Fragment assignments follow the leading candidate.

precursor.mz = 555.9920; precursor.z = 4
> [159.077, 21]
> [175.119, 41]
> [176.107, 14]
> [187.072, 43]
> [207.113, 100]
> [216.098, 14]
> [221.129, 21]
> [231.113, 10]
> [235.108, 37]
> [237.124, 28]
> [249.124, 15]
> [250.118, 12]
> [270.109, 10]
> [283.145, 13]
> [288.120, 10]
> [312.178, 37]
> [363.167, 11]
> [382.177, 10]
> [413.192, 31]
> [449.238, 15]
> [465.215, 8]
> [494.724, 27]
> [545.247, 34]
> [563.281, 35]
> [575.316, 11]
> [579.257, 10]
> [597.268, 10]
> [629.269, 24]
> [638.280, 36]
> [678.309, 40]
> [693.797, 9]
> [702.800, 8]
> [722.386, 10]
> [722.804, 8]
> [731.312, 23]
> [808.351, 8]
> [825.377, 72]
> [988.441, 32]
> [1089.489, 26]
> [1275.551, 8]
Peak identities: 175.119 [y1] | 312.178 [y2] | 449.238 [y3] | 563.281 [y4] | 678.309 [y5] | 825.377 [y6] | 413.192 [y6^2] | 988.441 [y7] | 494.724 [y7^2] | 1089.489 [y8] | 545.247 [y8^2] | 1275.551 [y10] | 638.280 [y10^2] | 702.800 [y11^2] | 731.312 [y12^2] | 235.108 [b2] | 382.177 [b3] | 597.268 [b5] | 808.351 [y6-NH3] | 629.269 [y10-H2O^2] | 693.797 [y11-H2O^2] | 722.804 [y12-NH3^2] | 465.215 [b4-H2O] | 579.257 [b5-H2O] | 207.113 [a2] | 159.077 [GE-CO internal] | 187.072 [GE internal] | 216.098 [TN internal] | 221.129 [FT-CO internal] | 231.113 [FT-H2O internal] | 249.124 [FT internal] | 270.109 [GET-H2O internal] | 288.120 [GET internal] | 363.167 [FTN internal]
Best match: AYFTNYGEGETYFDNHHR (confidence 0.99)
Calculated mass: 2219.9297 Da | Precursor error: +4.1 ppm | Share of listed intensity explained: 90% | Bond coverage: 14 of 17 | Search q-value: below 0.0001 | Protein: Zygote arrest protein 1 (zar1, Q7T3T8) | Residues: 34-51 | Species: Danio rerio

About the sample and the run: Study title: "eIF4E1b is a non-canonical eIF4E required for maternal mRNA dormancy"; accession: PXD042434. The sample was sourced from Danio rerio. Proteolytic enzyme: trypsin. Fragmentation by HCD.